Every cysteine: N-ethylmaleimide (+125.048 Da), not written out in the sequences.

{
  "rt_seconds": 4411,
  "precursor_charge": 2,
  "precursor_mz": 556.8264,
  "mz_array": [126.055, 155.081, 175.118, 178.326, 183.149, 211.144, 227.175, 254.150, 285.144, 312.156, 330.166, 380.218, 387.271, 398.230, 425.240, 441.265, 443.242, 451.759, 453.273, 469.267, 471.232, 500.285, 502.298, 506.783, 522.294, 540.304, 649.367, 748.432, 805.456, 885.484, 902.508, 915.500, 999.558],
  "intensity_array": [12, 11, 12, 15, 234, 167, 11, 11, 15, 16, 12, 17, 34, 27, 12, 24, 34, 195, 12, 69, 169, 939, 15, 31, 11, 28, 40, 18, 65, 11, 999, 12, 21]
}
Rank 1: LPPGVFDIVR
Confidence in the match: very strong
Mods: none | Monoisotopic mass: 1111.6390 Da | Share of listed intensity explained: 85% | Bonds covered: 8 of 9 | Measured neutral mass: 1111.638 Da
What each peak is:
- 902.508: y8
- 500.285: y9^2
- 183.149: a2
- 451.759: y8^2
- 211.144: b2
- 805.456: y7
- 649.367: y5
- 387.271: y3
- 443.242: y8-NH3^2
- 999.558: y9
- 748.432: y6
- 502.298: y4
- 175.118: y1
- 155.081: int PG
- 885.484: y8-NH3
- 254.150: int PGV

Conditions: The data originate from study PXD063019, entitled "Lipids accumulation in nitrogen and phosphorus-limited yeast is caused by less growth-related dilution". The study covers Yarrowia lipolytica and Rhodotorula toruloides. Sample details: strain: IFO0880; material: cells; method: label-free data-dependent acquisition, Orbitrap Fusion Lumos. Digestion of the proteins employed trypsin. Fragmented by HCD.